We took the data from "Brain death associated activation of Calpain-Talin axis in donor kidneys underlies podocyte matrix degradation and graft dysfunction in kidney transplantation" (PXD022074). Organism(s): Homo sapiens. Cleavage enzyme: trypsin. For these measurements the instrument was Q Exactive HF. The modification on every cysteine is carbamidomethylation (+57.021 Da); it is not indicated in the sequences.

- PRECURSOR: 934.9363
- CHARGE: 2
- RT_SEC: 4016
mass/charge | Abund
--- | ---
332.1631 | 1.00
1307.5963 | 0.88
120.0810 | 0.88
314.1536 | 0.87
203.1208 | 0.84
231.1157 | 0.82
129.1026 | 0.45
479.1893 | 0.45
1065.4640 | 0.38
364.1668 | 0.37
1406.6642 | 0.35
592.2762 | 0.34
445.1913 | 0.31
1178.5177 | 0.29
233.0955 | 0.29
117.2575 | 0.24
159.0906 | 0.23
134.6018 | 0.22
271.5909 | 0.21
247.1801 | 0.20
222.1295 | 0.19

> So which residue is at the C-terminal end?
It is lysine (K).

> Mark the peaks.
129.1026: y1-H2O, 203.1208: a2, 231.1157: b2, 233.0955: int(TM), 314.1536: b3-H2O, 332.1631: b3, 364.1668: y3, 445.1913: b4-H2O, 479.1893: y4, 592.2762: y5, 1065.4640: y9, 1178.5177: b10, 1307.5963: y11, 1406.6642: y12

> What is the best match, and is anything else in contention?
MVTMVEIDQMVIDGCK
Confidence in the match: 99%
Other contenders: -

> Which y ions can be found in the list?
y3, y4, y5, y9, y11 and y12.

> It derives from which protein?
Spermine synthase (SMS, P52788), residues 215 to 230.